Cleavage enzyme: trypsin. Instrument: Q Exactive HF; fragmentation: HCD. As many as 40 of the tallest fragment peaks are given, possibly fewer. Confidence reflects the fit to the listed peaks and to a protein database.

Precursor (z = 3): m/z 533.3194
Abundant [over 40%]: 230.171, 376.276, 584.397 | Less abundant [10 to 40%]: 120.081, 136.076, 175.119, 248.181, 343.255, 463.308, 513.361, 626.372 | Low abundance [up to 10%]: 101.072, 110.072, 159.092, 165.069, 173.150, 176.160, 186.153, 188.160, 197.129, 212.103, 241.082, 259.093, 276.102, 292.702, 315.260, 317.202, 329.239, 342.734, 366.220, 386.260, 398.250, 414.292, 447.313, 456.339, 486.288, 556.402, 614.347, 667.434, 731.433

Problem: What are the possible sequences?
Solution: [+229.1629]-IIGAM[+15.9949]QLYSK[+229.1629]
Confidence: 99%
Other contenders: none

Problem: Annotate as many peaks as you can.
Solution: immonium Q at 101.072, immonium Y at 136.076, whole tag at 230.171, internal-M[+15.9949]Q at 276.102, a(1) at 315.260, b(1) at 343.255, y(1) at 376.276, b(2) at 456.339, y(2) at 463.308, b(3) at 513.361, a(4) at 556.402, b(4) at 584.397, y(3) at 626.372, b(5)-CH4SO at 667.434, b(5) at 731.433